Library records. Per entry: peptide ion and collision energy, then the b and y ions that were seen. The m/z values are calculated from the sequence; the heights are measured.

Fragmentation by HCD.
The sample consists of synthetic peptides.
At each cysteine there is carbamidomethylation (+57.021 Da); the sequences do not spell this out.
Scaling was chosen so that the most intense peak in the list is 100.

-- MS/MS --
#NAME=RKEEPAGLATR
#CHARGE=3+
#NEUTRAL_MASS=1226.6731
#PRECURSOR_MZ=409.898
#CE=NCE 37
143.105=1.0 [b2^2] 175.119=40.0 [y1] 207.627=3.0 [b3^2] 272.148=5.0 [b4^2] 276.167=11.0 [y2] 285.203=9.0 [b2] 320.674=11.0 [b5^2] 343.203=5.0 [y7^2]
347.204=45.0 [y3] 356.193=3.0 [b6^2] 384.704=2.0 [b7^2] 414.246=16.0 [b3] 460.288=17.0 [y4] 517.309=100.0 [y5] 527.288=1.0 [b10^2] 543.289=40.0 [b4]
588.346=51.0 [y6] 640.341=2.0 [b5] 685.399=16.0 [y7] 711.378=3.0 [b6] 768.400=10.0 [b7]

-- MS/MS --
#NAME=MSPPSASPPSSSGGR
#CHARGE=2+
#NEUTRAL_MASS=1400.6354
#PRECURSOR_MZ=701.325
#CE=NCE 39
175.119=6.0 [y1] 219.080=2.0 [b2] 289.162=1.0 [y3] 316.133=1.0 [b3] 324.159=5.0 [y7^2] 372.685=30.0 [y8^2] 376.194=4.0 [y4] 463.226=3.0 [y5]
543.762=16.0 [y12^2] 550.258=6.0 [y6] 592.289=64.0 [y13^2] 647.311=28.0 [y7] 744.363=100.0 [y8] 831.396=38.0 [y9] 902.433=24.0 [y10] 989.465=41.0 [y11]
1086.517=67.0 [y12] 1183.570=4.0 [y13]

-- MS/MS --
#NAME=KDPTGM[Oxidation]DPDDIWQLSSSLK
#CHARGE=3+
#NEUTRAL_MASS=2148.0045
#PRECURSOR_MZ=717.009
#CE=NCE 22
147.113=15.0 [y1] 244.129=8.0 [b2] 260.197=7.0 [y2] 347.229=9.0 [y3] 381.721=8.0 [y7^2] 434.261=19.0 [y4] 442.230=2.0 [b4] 474.761=88.0 [y8^2]
521.293=63.0 [y5] 531.303=9.0 [y9^2] 544.714=42.0 [b10^2] 601.256=40.0 [b11^2] 634.377=85.0 [y6] 646.330=61.0 [y11^2] 694.295=43.0 [b12^2] 752.370=4.0 [y13^2]
758.325=47.0 [b13^2] 761.313=20.0 [b7] 762.436=96.0 [y7] 814.867=26.0 [b14^2] 858.366=9.0 [b8] 948.515=100.0 [y8] 973.393=3.0 [b9] 1061.599=4.0 [y9]
1088.420=37.0 [b10] 1201.504=69.0 [b11] 1387.583=12.0 [b12]

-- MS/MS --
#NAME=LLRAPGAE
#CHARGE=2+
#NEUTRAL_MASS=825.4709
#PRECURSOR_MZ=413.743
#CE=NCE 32
148.060=100.0 [y1] 219.098=18.0 [y2] 227.175=3.0 [b2] 304.698=13.0 [b6^2] 340.216=4.0 [b7^2] 357.201=4.0 [y7^2] 373.172=11.0 [y4] 383.277=23.0 [b3]
444.209=4.0 [y5] 454.314=19.0 [b4] 600.310=47.0 [y6] 608.388=79.0 [b6] 679.425=63.0 [b7] 713.394=43.0 [y7]

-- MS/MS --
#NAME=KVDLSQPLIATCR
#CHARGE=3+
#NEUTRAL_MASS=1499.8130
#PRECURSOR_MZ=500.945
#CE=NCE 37
175.119=11.0 [y1] 272.160=1.0 [b5^2] 335.150=5.0 [y2] 336.190=1.0 [b6^2] 343.198=6.0 [b3] 384.716=2.0 [b7^2] 415.731=2.0 [y7^2] 436.197=20.0 [y3]
456.282=11.0 [b4] 507.234=78.0 [y4] 543.314=9.0 [b5] 620.318=100.0 [y5] 637.332=2.0 [y11^2] 671.372=57.0 [b6] 733.403=15.0 [y6] 768.425=1.0 [b7]
830.455=17.0 [y7] 881.509=6.0 [b8]

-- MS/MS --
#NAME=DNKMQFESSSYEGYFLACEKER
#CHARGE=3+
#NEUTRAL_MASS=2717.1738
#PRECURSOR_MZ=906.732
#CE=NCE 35
175.119=57.1 [y1] 230.077=8.6 [b2] 304.162=10.0 [y2] 358.172=14.3 [b3] 361.169=8.6 [y5^2] 396.687=12.9 [y6^2] 432.257=25.7 [y3] 447.195=2.9 [b7^2]
453.229=11.4 [y7^2] 489.213=27.1 [b4] 490.711=2.9 [b8^2] 526.763=17.1 [y8^2] 561.299=18.6 [y4] 608.295=5.7 [y9^2] 617.271=17.1 [b5] 636.806=11.4 [y10^2]
721.330=51.4 [y5] 723.796=2.9 [b12^2] 752.306=4.3 [b13^2] 764.340=7.1 [b6] 782.859=2.9 [y12^2] 792.367=100.0 [y6] 826.375=2.9 [y13^2] 869.891=4.3 [y14^2]
893.382=7.1 [b7] 905.451=67.1 [y7] 913.407=2.9 [y15^2] 977.928=2.9 [y16^2] 1051.462=4.3 [y17^2] 1052.519=54.3 [y8] 1067.446=2.9 [b9] 1215.583=14.3 [y9]
1272.604=30.0 [y10] 1401.647=10.0 [y11]

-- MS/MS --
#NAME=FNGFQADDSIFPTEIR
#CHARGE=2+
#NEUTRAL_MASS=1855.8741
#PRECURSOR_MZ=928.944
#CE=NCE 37
175.119=39.0 [y1] 262.119=46.0 [b2] 288.203=58.0 [y2] 319.140=63.0 [b3] 417.246=6.0 [y3] 466.208=4.0 [b4] 518.293=6.0 [y4] 594.267=1.0 [b5]
615.346=100.0 [y5] 762.414=59.0 [y6] 875.499=16.0 [y7] 962.531=68.0 [y8] 1077.557=36.0 [y9] 1192.584=32.0 [y10] 1263.622=48.0 [y11] 1391.680=12.0 [y12]
1538.749=2.0 [y13] 1595.770=5.0 [y14]

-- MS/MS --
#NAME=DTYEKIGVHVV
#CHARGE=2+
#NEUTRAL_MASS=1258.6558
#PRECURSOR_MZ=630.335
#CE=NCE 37
118.086=5.0 [y1] 217.082=73.0 [b2] 217.155=48.0 [y2] 312.197=1.0 [y6^2] 354.214=100.0 [y3] 376.245=7.0 [y7^2] 380.145=23.0 [b3] 404.198=1.0 [b7^2]
440.766=1.0 [y8^2] 453.282=7.0 [y4] 509.188=29.0 [b4] 510.303=37.0 [y5] 522.261=41.0 [b9^2] 571.796=4.0 [b10^2] 572.822=3.0 [y10^2] 623.388=28.0 [y6]
637.283=8.0 [b5] 750.367=21.0 [b6] 751.482=32.0 [y7] 807.388=34.0 [b7] 880.525=22.0 [y8] 906.457=58.0 [b8]

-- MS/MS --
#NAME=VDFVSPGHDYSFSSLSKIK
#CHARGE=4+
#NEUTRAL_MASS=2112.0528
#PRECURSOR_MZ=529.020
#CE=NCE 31
147.113=13.0 [y1] 159.113=8.0 [y4^3] 215.103=42.0 [b2] 260.197=8.0 [y2] 294.708=2.0 [y5^2] 338.224=5.0 [y6^2] 362.171=22.0 [b3] 381.740=9.0 [y7^2]
388.292=5.0 [y3] 455.274=5.0 [y8^2] 461.239=2.0 [b4] 475.324=25.0 [y4] 490.253=4.0 [y13^3] 498.790=2.0 [y9^2] 522.603=21.0 [y14^3] 551.614=22.0 [y15^3]
580.322=3.0 [y10^2] 584.637=3.0 [y16^3] 588.408=15.0 [y5] 633.660=2.0 [y17^3] 637.835=4.0 [y11^2] 672.002=2.0 [y18^3] 675.440=19.0 [y6] 706.364=15.0 [y12^2]
734.875=15.0 [y13^2] 762.472=22.0 [y7] 783.402=74.0 [y14^2] 826.918=100.0 [y15^2] 876.452=23.0 [y16^2] 909.540=7.0 [y8] 996.572=5.0 [y9] 1159.636=6.0 [y10]
1204.527=1.0 [b11] 1274.663=6.0 [y11]

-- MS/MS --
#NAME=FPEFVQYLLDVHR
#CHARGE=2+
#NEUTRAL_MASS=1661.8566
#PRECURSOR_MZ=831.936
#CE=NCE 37
175.119=43.0 [y1] 245.128=34.0 [b2] 312.178=15.0 [y2] 374.171=100.0 [b3] 411.246=68.0 [y3] 521.239=15.0 [b4] 526.273=19.0 [y4] 620.308=6.0 [b5]
639.357=24.0 [y5] 752.441=36.0 [y6] 758.401=5.0 [y12^2] 915.505=65.0 [y7] 1043.563=81.0 [y8] 1142.632=53.0 [y9] 1289.700=43.0 [y10] 1418.743=29.0 [y11]
1515.795=2.0 [y12]

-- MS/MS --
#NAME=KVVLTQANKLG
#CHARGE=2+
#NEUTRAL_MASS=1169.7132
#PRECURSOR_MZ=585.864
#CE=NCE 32
189.123=27.6 [y2] 228.171=41.4 [b2] 317.218=31.0 [y3] 327.239=58.6 [b3] 431.261=20.7 [y4] 440.323=48.3 [b4] 491.806=6.9 [b9^2] 502.298=27.6 [y5]
541.371=24.1 [b5] 548.348=62.1 [b10^2] 630.357=17.2 [y6] 669.429=24.1 [b6] 731.405=62.1 [y7] 740.466=37.9 [b7] 844.489=55.2 [y8] 854.509=55.2 [b8]
943.557=100.0 [y9] 982.604=37.9 [b9] 1042.625=31.0 [y10]

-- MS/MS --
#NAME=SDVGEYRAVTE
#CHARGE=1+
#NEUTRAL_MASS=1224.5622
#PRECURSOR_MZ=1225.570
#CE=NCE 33
249.108=4.0 [y2] 302.135=3.0 [b3] 359.156=5.0 [b4] 488.199=8.0 [b5] 575.315=3.0 [y5] 651.262=4.0 [b6] 738.378=37.0 [y6] 807.363=14.0 [b7]
878.400=2.0 [b8] 924.442=3.0 [y8] 977.469=2.0 [b9] 1023.511=100.0 [y9] 1078.516=5.0 [b10]

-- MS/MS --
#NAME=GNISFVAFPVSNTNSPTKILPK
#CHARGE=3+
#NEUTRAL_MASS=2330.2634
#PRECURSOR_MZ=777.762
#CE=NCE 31
147.113=10.0 [y1] 172.072=70.0 [b2] 244.166=97.0 [y2] 285.156=22.0 [b3] 357.250=20.0 [y3] 372.188=13.0 [b4] 470.334=3.0 [y4] 519.256=5.0 [b5]
549.830=1.0 [y10^2] 598.429=2.0 [y5] 618.325=6.0 [b6] 650.367=15.0 [y12^2] 689.362=3.0 [b7] 699.901=2.0 [y13^2] 748.428=100.0 [y14^2] 796.529=11.0 [y7]
821.962=40.0 [y15^2] 857.480=23.0 [y16^2] 883.561=7.0 [y8] 907.015=18.0 [y17^2] 980.549=7.0 [y18^2] 997.604=9.0 [y9] 1024.065=9.0 [y19^2] 1098.652=6.0 [y10]
1212.695=10.0 [y11] 1299.727=18.0 [y12] 1398.795=5.0 [y13] 1495.848=43.0 [y14] 1642.916=3.0 [y15]